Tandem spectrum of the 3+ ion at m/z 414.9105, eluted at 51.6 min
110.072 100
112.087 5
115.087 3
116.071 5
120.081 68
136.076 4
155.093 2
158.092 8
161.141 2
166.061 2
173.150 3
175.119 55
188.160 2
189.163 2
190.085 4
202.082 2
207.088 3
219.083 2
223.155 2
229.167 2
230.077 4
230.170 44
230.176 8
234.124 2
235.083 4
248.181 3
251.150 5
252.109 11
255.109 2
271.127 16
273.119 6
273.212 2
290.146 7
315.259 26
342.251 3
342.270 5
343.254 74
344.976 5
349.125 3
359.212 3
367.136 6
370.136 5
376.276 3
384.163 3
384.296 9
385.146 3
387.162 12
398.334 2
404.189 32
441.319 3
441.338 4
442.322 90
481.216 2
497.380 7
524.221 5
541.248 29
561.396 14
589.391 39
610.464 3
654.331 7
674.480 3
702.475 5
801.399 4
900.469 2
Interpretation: [TMT6plex]-IVFLHNDR (very high, 99%)
PTMs: a TMT 6/10/11-plex tag on the N-terminus
Elemental formula: C54[13C]4H92N15[15N]O14
Theoretical neutral mass: 1241.7083 Da
Error: +1.1 ppm
Intensity explained: 85%
Backbone bonds with an ion: 7 of 7
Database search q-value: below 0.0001
Source protein: Nucleolar protein 10 (NOL10, Q9BSC4)
Position in protein: 110-117
Neutral mass: 1241.710 Da
Order not shown by the fragments: none
Interpreted peaks: 110.072 H immonium | 112.087 R-NH3 immonium | 120.081 F immonium | 158.092 y(1)-NH3 | 175.119 y(1) | 202.082 internal-ND-CO | 223.155 internal-LH-CO | 230.077 internal-ND | 230.170 intact tag | 251.150 internal-LH | 252.109 internal-HN | 271.127 y(4) 2+ | 273.119 y(2)-NH3 | 290.146 y(2) | 315.259 a(1) | 343.254 b(1) | 367.136 internal-HND | 387.162 y(3)-NH3 | 404.189 y(3) | 442.322 b(2) | 524.221 y(4)-NH3 | 541.248 y(4) | 561.396 a(3) | 589.391 b(3) | 654.331 y(5) | 674.480 a(4) | 702.475 b(4) | 801.399 y(6) | 900.469 y(7)

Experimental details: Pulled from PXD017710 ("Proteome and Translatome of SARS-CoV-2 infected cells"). organism=Homo sapiens. Sample details: run type: fraction series; material: cells; fraction: 6. Proteins were cut into peptides with trypsin. MS instrument: Q Exactive HF | fragmentation: HCD.